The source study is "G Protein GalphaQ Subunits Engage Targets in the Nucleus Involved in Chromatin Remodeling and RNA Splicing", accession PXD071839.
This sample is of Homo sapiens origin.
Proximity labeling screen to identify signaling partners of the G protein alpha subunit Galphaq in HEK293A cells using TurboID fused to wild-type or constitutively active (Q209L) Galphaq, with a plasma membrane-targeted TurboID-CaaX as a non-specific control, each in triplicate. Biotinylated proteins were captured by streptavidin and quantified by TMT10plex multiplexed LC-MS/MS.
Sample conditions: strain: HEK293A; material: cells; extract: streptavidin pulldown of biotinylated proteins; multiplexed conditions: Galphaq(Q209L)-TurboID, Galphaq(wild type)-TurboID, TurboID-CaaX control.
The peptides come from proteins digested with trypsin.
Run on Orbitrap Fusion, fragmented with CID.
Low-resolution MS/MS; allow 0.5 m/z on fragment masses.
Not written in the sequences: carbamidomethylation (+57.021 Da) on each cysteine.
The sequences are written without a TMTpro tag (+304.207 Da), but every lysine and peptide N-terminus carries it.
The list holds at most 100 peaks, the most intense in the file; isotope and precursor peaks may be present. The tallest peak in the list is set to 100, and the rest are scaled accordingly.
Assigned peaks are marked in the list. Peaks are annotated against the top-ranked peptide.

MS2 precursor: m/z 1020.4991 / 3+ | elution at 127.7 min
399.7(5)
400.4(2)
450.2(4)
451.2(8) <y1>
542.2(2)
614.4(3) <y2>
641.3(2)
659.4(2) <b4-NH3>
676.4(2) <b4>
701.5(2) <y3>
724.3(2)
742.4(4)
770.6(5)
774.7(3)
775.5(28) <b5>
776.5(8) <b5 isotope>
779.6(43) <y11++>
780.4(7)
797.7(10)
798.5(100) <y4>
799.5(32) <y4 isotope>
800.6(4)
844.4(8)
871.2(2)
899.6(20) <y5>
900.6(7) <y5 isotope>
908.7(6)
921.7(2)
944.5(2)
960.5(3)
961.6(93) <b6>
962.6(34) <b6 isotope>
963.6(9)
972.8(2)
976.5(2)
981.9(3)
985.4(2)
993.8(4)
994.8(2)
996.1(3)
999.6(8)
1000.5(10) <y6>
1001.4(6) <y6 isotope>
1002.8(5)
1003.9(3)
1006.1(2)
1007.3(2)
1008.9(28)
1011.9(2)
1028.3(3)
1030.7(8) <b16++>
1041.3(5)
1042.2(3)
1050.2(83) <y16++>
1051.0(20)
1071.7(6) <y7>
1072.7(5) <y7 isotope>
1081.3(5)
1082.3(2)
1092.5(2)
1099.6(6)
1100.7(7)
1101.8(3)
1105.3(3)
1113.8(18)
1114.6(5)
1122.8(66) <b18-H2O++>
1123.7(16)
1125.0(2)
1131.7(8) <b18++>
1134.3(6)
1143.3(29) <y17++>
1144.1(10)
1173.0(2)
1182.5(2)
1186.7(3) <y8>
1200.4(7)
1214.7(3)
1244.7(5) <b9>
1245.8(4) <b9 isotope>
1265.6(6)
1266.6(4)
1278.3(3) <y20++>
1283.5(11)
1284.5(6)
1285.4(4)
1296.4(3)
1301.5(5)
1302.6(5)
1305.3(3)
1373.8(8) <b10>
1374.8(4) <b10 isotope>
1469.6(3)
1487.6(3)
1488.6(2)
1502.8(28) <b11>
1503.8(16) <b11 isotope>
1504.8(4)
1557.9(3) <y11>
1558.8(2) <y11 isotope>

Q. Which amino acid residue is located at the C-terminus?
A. Lysine (K).

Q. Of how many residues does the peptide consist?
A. Residues: 22.

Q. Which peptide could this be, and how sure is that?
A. SLGNVWPGEEEPCNDATTPSYK [99%]

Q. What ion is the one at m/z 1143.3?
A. Identity of m/z 1143.3: y17++ - the last 17 residues (WPGEEEPCNDATTPSYK), charge 2+.

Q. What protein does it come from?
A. BEN domain-containing protein 3 (BEND3, Q5T5X7), residues 107 to 128.